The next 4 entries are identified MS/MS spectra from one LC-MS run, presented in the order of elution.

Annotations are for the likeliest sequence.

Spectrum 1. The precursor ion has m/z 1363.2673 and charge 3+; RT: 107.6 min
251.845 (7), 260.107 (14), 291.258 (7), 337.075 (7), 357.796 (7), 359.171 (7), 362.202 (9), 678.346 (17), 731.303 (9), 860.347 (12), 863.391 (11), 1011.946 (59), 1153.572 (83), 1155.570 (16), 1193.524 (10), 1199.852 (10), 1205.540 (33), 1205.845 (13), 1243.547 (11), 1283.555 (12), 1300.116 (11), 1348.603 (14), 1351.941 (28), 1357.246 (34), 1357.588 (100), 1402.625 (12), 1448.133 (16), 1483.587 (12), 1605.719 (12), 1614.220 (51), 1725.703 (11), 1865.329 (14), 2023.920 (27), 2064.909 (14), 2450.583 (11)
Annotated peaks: 362.202 (y4); 678.346 (y7 +TSQ); 1283.555 (y12); 863.391 (y16++); 1011.946 (y19++ +PAE); 1614.220 (y29++); 1243.547 (y33+++); 260.107 (b2 +MQ); 359.171 (b3 +V); 731.303 (b6 +DQE); 860.347 (b7 +E); 1193.524 (b10 +PHV); 2064.909 (b17); 1402.625 (b24++); 1605.719 (y29-NH3++); 1357.246 (p-NH3+++); 1357.588 (p-NH3+++ isotope)
Call: MQVDQEEPHVEEQQQQTPAENKAESEEMETSQAGSK via the M+1 peak (confidence 0.90)

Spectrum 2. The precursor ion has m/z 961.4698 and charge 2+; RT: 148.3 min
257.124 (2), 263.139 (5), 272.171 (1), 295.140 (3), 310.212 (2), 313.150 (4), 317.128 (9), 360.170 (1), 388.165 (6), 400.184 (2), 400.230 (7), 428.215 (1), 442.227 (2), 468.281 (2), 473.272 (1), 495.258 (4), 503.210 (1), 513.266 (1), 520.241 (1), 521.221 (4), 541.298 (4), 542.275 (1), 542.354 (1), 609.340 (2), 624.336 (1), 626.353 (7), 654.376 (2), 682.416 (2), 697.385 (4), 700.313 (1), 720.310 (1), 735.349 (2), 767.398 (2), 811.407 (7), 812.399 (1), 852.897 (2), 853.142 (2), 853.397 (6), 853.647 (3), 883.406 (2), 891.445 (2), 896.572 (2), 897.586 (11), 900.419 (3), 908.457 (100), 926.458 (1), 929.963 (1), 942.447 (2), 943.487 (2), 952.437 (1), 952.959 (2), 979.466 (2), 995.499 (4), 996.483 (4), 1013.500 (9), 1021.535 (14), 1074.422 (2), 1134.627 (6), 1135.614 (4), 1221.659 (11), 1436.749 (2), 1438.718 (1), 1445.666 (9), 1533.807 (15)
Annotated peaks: 272.171 (y2 +PR); 400.230 (y3 +Q); 811.407 (y7); 908.457 (y8 +P); 1021.535 (y9 +L); 1134.627 (y10 +L); 1221.659 (y11 +S); 1436.749 (y13 +SQ); 1533.807 (y14 +P); 767.398 (y14++); 317.128 (b3 +MGQ); 388.165 (b4 +A); 700.313 (b7 +PSQ); 900.419 (b9 +SL); 1013.500 (b10 +L); 883.406 (b9-NH3); 995.499 (b10-H2O); 996.483 (b10-NH3); 360.170 (a4); 257.124 (internal GQA); 295.140 (internal PSQ-H2O); 313.150 (internal PSQ); 400.184 (internal PSQS); 513.266 (internal PSQSL); 626.353 (internal PSQSLL)
Call: MGQAPSQSLLPPAQDQPR via the M+1 peak (confidence 0.90)

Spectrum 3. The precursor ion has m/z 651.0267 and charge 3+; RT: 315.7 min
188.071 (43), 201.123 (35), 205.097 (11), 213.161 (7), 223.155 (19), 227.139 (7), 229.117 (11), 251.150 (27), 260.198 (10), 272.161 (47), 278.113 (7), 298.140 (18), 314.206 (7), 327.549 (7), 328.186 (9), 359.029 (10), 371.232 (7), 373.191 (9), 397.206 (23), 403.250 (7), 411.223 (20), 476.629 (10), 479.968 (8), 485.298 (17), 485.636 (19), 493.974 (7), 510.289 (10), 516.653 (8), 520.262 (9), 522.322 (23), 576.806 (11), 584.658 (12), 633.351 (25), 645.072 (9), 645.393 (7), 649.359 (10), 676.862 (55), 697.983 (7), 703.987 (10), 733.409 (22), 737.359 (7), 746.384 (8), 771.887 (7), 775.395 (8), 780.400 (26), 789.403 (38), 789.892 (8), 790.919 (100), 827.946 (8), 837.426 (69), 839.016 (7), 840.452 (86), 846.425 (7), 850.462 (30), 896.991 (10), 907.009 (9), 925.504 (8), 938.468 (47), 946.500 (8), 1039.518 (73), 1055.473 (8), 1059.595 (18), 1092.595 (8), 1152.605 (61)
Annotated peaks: 649.359 (y6); 780.400 (y7 +M); 837.426 (y8 +G); 938.468 (y9 +T); 1039.518 (y10 +T); 520.262 (y10++); 1152.605 (y11 +L); 576.806 (y11++); 633.351 (y12++ +I); 676.862 (y13++ +S); 733.409 (y14++ +I); 790.919 (y15++ +D); 840.452 (y16++ +V); 896.991 (y17++ +I); 925.504 (y18++ +G); 272.161 (b3 +TGI); 371.232 (b4 +V); 201.123 (internal IS); 213.161 (internal IV); 229.117 (internal DI); 314.206 (internal ISI); 328.186 (internal IVD)
Call: TGIVDISILTTGMSATSRK (confidence 0.99)

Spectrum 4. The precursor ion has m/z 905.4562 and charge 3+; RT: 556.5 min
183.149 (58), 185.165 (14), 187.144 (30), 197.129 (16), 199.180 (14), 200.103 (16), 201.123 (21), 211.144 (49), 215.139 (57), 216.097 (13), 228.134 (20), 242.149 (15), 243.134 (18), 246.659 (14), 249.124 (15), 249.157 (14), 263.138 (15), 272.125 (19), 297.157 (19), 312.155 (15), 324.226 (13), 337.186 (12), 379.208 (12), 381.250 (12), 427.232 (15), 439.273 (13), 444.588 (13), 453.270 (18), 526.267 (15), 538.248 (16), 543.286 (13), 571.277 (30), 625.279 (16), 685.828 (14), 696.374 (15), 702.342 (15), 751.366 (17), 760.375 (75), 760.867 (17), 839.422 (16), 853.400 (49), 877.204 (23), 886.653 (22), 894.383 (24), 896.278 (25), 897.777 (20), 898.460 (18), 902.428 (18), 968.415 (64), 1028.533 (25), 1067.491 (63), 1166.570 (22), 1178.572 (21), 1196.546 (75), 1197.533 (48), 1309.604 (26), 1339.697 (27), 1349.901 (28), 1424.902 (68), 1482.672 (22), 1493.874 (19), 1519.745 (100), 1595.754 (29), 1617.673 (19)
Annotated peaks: 538.248 (y4); 625.279 (y5 +S); 853.400 (y7 +LD); 968.415 (y8 +D); 1067.491 (y9 +V); 1196.546 (y10 +E); 1309.604 (y11 +L); 1519.745 (y13 +PL); 760.375 (y13++); 272.125 (b3 +GVD); 571.277 (b6 +LDA); 751.366 (y13-H2O++); 1178.572 (b13-NH3); 324.226 (internal PLL); 453.270 (internal PLLE)
Call: GVDLDAPGSINGVPLLEVDLDSFEDK (confidence 0.90)

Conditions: The material is from Homo sapiens. Conditions of this sample: material: cell lysate tryptic digest; method: 1D RP UHPLC-MS/MS, 600 min gradient. Digestion was done with trypsin. Fragment ions were generated by HCD.